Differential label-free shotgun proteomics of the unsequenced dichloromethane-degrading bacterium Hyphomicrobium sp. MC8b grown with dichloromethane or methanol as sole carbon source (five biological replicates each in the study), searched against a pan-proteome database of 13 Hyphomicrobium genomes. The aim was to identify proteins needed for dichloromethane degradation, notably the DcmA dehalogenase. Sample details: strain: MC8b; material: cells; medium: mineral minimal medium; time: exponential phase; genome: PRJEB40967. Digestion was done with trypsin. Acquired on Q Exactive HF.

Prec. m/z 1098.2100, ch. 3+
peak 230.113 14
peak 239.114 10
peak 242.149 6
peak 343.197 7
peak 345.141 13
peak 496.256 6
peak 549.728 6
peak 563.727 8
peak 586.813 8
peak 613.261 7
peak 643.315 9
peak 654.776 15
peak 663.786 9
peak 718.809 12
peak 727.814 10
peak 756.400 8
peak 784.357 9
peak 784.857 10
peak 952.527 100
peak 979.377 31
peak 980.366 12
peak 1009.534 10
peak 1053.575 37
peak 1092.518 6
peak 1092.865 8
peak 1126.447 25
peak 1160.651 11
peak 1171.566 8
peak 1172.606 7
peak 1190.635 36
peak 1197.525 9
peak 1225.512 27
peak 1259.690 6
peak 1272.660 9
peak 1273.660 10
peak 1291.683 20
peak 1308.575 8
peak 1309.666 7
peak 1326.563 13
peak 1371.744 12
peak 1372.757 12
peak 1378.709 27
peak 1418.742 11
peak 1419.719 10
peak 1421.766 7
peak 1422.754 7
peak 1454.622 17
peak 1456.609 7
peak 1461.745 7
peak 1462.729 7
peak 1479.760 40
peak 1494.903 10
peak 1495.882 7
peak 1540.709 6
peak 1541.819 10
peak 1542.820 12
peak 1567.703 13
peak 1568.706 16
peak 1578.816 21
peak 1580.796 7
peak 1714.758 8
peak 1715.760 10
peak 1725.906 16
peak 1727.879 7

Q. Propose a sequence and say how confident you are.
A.
* SGMSTRDEDFVTQLFVTSTHTPVLFFSSR (90%)

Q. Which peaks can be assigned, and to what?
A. 230.113 = int TQ; 239.114 = int TH; 242.149 = int QL; 343.197 = int TQL; 496.256 = y4; 563.727 = b10^2; 586.813 = y10-H2O^2; 613.261 = b11^2; 643.315 = y5; 654.776 = b12-H2O^2; 663.786 = b12^2; 718.809 = b13-H2O^2; 727.814 = b13^2; 756.400 = y6; 784.357 = b14^2; 784.857 = b14^2 iso1; 952.527 = y8; 979.377 = b9; 1053.575 = y9; 1092.518 = precursor-NH3^3; 1126.447 = b10; 1190.635 = y10; 1197.525 = a11; 1225.512 = b11; 1273.660 = y11-H2O; 1291.683 = y11; 1326.563 = b12; 1378.709 = y12; 1454.622 = b13; 1461.745 = y13-H2O; 1462.729 = y13-NH3; 1479.760 = y13; 1567.703 = b14; 1568.706 = b14 iso1; 1578.816 = y14; 1714.758 = b15; 1715.760 = b15 iso1; 1725.906 = y15

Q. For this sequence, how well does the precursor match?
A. The m/z should be 1098.2030 in theory, so the error is +6.4 ppm.

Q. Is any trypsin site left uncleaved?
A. Cleavage did not occur after R6; the total is 1.